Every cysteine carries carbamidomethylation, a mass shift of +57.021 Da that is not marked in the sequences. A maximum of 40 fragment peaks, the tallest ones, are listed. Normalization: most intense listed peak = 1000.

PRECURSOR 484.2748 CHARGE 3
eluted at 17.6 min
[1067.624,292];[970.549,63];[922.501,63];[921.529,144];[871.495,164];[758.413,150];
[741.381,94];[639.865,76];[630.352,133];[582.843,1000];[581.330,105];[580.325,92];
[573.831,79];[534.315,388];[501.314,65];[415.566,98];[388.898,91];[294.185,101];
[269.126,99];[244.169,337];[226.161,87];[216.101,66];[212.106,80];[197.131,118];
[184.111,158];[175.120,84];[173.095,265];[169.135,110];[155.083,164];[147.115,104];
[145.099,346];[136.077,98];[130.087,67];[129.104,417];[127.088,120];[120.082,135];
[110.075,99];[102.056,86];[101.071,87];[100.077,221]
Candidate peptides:
1. ATNPPVIQEEKPK (99%)
PTMs: none
Calculated mass: 1449.7827 Da
Cleavages seen: 9 of 12
Specificity: one end was not made by the enzyme
Ion assignments: 101.071 is imm(Q), 102.056 is imm(E), 129.104 is y1-H2O, 130.087 is y1-NH3, 145.099 is a2, 147.115 is y1, 155.083 is b2-H2O, 169.135 is int. PV-CO, 173.095 is b2, 184.111 is int. NP-CO, 197.131 is int. PV, 212.106 is int. NP, 216.101 is int. TN, 244.169 is y2, 269.126 is b3-H2O, 294.185 is int. PPV, 388.898 is y10^3, 501.314 is y4, 534.315 is y9^2, 573.831 is y10-H2O^2, 582.843 is y10^2, 630.352 is y5, 639.865 is y11^2, 741.381 is y6-NH3, 758.413 is y6, 871.495 is y7, 1067.624 is y9

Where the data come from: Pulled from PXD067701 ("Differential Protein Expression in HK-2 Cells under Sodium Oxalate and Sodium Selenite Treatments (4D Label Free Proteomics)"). Species sampled: Homo sapiens. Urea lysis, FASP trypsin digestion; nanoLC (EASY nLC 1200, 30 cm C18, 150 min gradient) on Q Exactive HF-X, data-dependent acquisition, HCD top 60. Protease for the digest: trypsin. The fragments were produced by HCD.